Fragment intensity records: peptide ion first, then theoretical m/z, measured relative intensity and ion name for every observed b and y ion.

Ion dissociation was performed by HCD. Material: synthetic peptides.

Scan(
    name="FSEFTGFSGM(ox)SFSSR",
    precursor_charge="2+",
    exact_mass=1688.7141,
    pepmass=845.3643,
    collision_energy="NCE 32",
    peaks={
    175.119: (0.176, "y1"),
    235.108: (0.351, "b2"),
    262.151: (0.135, "y2"),
    349.183: (0.216, "y3"),
    364.150: (0.419, "b3"),
    496.251: (0.189, "y4"),
    511.219: (0.081, "b4"),
    583.283: (0.243, "y5"),
    787.340: (0.365, "y7"),
    874.372: (0.852, "y8"),
    1021.441: (0.297, "y9"),
    1078.462: (1.000, "y10"),
    1179.510: (0.648, "y11"),
    1326.578: (0.230, "y12")
}
)

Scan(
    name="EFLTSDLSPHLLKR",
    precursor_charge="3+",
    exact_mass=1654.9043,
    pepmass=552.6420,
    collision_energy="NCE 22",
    peaks={
    175.119: (0.010, "y1"),
    277.118: (0.120, "b2"),
    333.724: (0.010, "y5 2+"),
    382.250: (0.040, "y6 2+"),
    390.202: (0.030, "b3"),
    425.767: (0.090, "y7 2+"),
    482.309: (0.100, "y8 2+"),
    539.822: (0.210, "y9 2+"),
    583.338: (0.770, "y10 2+"),
    633.862: (1.000, "y11 2+"),
    690.404: (0.410, "y12 2+"),
    763.494: (0.030, "y6"),
    763.938: (0.010, "y13 2+")
}
)

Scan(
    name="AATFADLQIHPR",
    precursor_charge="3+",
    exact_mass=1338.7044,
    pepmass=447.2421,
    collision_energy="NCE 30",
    peaks={
    143.081: (0.350, "b2"),
    175.119: (0.260, "y1"),
    205.119: (0.080, "y3 2+"),
    244.129: (0.150, "b3"),
    261.661: (0.040, "y4 2+"),
    272.172: (1.000, "y2"),
    325.690: (0.050, "y5 2+"),
    382.232: (0.270, "y6 2+"),
    409.231: (0.800, "y3"),
    439.746: (0.280, "y7 2+"),
    475.264: (0.810, "y8 2+"),
    522.315: (0.630, "y4"),
    548.799: (0.570, "y9 2+"),
    599.322: (0.100, "y10 2+"),
    650.373: (0.490, "y5"),
    763.457: (0.230, "y6"),
    878.484: (0.300, "y7"),
    949.521: (0.310, "y8"),
    1096.590: (0.020, "y9")
}
)

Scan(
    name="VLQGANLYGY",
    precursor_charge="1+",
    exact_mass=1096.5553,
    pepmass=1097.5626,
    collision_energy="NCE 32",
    peaks={
    182.081: (0.070, "y1"),
    213.160: (0.230, "b2"),
    239.103: (0.100, "y2"),
    341.218: (0.570, "b3"),
    398.240: (0.230, "b4"),
    402.166: (0.280, "y3"),
    469.277: (0.480, "b5"),
    583.320: (0.630, "b6"),
    629.293: (0.110, "y5"),
    696.404: (1.000, "b7"),
    859.467: (0.100, "b8"),
    916.489: (0.070, "b9")
}
)

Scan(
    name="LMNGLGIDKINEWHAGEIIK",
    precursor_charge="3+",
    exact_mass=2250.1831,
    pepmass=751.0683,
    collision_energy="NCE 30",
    peaks={
    147.113: (0.421, "y1"),
    245.132: (0.263, "b2"),
    260.197: (0.158, "y2"),
    359.175: (0.105, "b3"),
    416.196: (0.263, "b4"),
    559.345: (0.105, "y5"),
    630.382: (0.368, "y6"),
    719.396: (0.211, "y12 2+"),
    767.441: (0.263, "y7"),
    776.910: (0.158, "y13 2+"),
    846.930: (0.105, "b15 2+"),
    861.962: (0.737, "y15 2+"),
    918.504: (0.211, "y16 2+"),
    939.962: (0.211, "b17 2+"),
    947.015: (0.421, "y17 2+"),
    953.520: (0.158, "y8"),
    996.504: (0.263, "b18 2+"),
    1004.037: (1.000, "y18 2+"),
    1069.557: (0.211, "y19 2+"),
    1196.606: (0.158, "y10"),
    1309.690: (0.105, "y11")
}
)

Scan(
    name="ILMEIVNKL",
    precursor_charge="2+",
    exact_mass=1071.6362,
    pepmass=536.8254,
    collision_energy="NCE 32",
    peaks={
    132.102: (0.070, "y1"),
    227.175: (0.760, "b2"),
    260.197: (0.230, "y2"),
    358.216: (0.070, "b3"),
    374.240: (0.440, "y3"),
    423.741: (0.060, "y7 2+"),
    473.308: (0.380, "y4"),
    487.258: (0.180, "b4"),
    586.392: (0.300, "y5"),
    600.343: (0.030, "b5"),
    715.435: (0.370, "y6"),
    846.475: (1.000, "y7"),
    959.559: (0.340, "y8")
}
)

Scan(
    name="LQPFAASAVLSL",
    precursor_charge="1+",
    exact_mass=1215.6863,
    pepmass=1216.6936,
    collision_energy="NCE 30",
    peaks={
    219.134: (0.047, "y2"),
    242.150: (0.791, "b2"),
    332.218: (0.093, "y3"),
    339.203: (0.093, "b3"),
    486.271: (0.279, "b4"),
    557.308: (0.465, "b5"),
    628.345: (0.837, "b6"),
    660.393: (0.047, "y7"),
    715.377: (0.372, "b7"),
    786.414: (1.000, "b8"),
    885.483: (0.954, "b9"),
    975.551: (0.279, "y10"),
    998.567: (0.140, "b10"),
    1085.599: (0.047, "b11")
}
)